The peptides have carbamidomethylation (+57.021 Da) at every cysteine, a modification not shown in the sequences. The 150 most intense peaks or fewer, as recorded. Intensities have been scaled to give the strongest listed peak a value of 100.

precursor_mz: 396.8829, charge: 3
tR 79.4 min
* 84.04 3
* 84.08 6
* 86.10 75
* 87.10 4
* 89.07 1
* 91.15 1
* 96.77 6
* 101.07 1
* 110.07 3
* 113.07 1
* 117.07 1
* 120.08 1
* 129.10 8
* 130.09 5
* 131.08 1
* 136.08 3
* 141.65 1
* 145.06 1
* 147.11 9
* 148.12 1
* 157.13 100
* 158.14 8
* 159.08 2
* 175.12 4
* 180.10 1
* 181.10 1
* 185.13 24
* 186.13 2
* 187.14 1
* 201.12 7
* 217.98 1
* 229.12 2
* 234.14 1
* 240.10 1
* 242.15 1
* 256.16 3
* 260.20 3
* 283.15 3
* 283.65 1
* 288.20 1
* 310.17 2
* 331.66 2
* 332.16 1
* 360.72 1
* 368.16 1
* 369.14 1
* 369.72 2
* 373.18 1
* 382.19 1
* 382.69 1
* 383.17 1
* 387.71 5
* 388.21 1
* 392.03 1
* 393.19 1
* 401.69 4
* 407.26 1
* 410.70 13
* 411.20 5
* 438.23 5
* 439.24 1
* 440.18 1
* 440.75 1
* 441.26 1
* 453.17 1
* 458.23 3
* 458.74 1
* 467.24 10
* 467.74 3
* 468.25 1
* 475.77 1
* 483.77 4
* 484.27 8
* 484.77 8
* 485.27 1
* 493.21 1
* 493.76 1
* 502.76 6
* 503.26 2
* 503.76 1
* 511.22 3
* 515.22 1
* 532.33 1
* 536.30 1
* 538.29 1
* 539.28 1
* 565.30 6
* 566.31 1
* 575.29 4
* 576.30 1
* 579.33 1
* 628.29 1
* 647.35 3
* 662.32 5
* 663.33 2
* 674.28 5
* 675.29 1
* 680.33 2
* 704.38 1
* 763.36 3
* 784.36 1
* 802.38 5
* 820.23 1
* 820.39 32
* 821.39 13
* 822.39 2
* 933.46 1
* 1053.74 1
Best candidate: AIAIGTSHGAYK
Match probability: 99%
Calculated monoisotopic mass: 1187.6299 Da; Precursor error: -2.5 ppm; Intensity explained: 77%; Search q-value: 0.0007; Observed mass: 1187.627 Da; Cleavage: one end was not made by the enzyme
What each peak is:
84.08,K-NH3 immonium
86.10,L/I immonium
87.10,L/I immonium isotope
110.07,H immonium
129.10,y1-H2O
130.09,y1-NH3
131.08,int(GT-CO)
136.08,Y immonium
147.11,y1
148.12,y1 isotope
157.13,a2
158.14,a2 isotope
159.08,int(GT)
185.13,b2
186.13,b2 isotope
242.15,int(AIG)
256.16,b3
310.17,y2
331.66,y6 2+
373.18,y7-H2O 2+
382.19,y7 2+
382.69,y7 2+ isotope
383.17,int(GTSH)
401.69,y8-H2O 2+
410.70,y8 2+
411.20,y8 2+ isotope
438.23,y4
439.24,y4 isotope
458.23,y9-H2O 2+
458.74,y9-H2O 2+ isotope
467.24,y9 2+
467.74,y9 2+ isotope
468.25,y9 2+ 2nd isotope
502.76,y10 2+
503.26,y10 2+ isotope
503.76,y10 2+ 2nd isotope
575.29,y5
662.32,y6
663.33,y6 isotope
763.36,y7
802.38,y8-H2O
820.39,y8
821.39,y8 isotope
822.39,y8 2nd isotope

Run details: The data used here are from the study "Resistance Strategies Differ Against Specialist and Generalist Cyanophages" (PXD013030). Recorded for this sample: organism: Synechococcus; treatment: cyanophage infection. Digestion: trypsin. Acquisition: HCD on Q Exactive.